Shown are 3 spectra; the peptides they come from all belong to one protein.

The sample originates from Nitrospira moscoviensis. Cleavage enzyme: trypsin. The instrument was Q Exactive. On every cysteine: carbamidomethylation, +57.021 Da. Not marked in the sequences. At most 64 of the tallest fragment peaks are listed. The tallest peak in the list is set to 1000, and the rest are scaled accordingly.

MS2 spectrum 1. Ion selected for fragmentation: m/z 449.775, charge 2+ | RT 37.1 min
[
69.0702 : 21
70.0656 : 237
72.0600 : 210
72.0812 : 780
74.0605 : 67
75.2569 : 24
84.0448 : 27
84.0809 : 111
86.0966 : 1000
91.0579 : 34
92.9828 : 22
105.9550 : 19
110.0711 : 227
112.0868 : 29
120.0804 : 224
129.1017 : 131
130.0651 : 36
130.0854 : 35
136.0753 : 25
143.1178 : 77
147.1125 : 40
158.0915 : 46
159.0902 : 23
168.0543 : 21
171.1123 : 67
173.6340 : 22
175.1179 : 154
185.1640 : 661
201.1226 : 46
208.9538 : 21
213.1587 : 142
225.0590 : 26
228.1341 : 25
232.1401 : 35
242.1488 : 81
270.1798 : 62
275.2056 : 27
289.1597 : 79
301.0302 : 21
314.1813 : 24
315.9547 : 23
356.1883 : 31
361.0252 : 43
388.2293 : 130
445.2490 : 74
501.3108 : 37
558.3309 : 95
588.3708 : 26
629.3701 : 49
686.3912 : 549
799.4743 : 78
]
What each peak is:
175.1179: y1
232.1401: y2
445.2490: y4
558.3309: y5
629.3701: y6
686.3912: y7
799.4743: y8
213.1587: b2
270.1798: b3
158.0915: y1-NH3
314.1813: y3-NH3
185.1640: a2
143.1178: internal LG-CO
171.1123: internal LG
228.1341: internal LN
242.1488: internal LGA
356.1883: internal GALN
72.0812: immonium V
86.0966: immonium L/I
112.0868: immonium R-NH3
Proposed peptide: VLGALNVGR
Confidence: firm, 99%
Not ruled out: none

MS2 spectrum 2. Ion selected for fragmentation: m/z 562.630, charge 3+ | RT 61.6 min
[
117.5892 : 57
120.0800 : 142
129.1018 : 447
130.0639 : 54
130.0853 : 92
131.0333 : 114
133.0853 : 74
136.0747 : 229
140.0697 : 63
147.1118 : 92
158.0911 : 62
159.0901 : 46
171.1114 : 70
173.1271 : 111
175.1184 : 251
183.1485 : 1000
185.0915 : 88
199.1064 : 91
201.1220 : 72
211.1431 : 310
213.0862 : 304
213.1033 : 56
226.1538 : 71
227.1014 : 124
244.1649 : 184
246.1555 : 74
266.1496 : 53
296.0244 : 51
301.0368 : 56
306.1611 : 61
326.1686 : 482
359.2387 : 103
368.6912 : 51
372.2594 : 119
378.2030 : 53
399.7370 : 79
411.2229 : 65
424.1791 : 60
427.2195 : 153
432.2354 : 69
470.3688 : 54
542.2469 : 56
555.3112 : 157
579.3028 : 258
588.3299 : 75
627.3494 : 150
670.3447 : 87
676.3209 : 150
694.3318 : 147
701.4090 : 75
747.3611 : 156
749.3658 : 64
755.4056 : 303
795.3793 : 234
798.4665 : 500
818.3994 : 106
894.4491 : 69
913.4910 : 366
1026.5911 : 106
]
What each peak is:
175.1184: y1
246.1555: y2
359.2387: y3
676.3209: y6
747.3611: y7
818.3994: y8
627.3494: b5
755.4056: b6
378.2030: b6 2+
158.0911: y1-NH3
Proposed peptide: LRDLEQLAADSDIAR
Confidence: firm, 99%
Not ruled out: none

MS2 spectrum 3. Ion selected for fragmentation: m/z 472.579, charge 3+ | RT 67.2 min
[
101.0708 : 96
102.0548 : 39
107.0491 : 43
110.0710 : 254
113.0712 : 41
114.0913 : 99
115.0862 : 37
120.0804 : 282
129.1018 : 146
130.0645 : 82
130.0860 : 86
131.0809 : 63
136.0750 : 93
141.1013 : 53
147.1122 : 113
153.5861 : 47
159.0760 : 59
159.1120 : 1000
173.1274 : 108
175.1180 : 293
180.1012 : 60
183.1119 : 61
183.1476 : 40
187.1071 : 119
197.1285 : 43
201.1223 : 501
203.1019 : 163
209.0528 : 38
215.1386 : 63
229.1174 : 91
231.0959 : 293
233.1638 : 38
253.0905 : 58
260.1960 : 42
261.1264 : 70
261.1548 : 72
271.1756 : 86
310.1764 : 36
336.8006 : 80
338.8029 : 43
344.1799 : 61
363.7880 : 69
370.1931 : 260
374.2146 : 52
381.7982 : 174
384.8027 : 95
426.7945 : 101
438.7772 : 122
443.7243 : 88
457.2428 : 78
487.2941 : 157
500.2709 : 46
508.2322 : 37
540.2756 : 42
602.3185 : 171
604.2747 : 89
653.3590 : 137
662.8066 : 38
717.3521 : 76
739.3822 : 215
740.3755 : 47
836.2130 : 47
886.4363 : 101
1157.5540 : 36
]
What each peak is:
175.1180: y1
374.2146: y3
487.2941: y4
602.3185: y5
739.3822: y6
370.1931: y6 2+
886.4363: y7
443.7243: y7 2+
500.2709: y8 2+
187.1071: b2
159.1120: a2
173.1274: internal VT-CO
183.1119: internal VT-H2O
201.1223: internal VT
203.1019: internal TE-CO
229.1174: internal DL
231.0959: internal TE
253.0905: internal HD
344.1799: internal TEL
101.0708: immonium Q
102.0548: immonium E
110.0710: immonium H
120.0804: immonium F
Proposed peptide: SVTELFHDLAQR
Confidence: firm, 99%
Not ruled out: none

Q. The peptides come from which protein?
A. HyfR-type DNA-binding transcriptional activator (Modular protein) (NITMOv2_0435, A0A0K2G7B6).

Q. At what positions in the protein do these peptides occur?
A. SVTELFHDLAQR (38-49), LRDLEQLAADSDIAR (459-473), VLGALNVGR (494-502).

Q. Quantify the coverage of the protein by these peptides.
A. The peptides cover 36 of the 869 residues, i.e. 4%.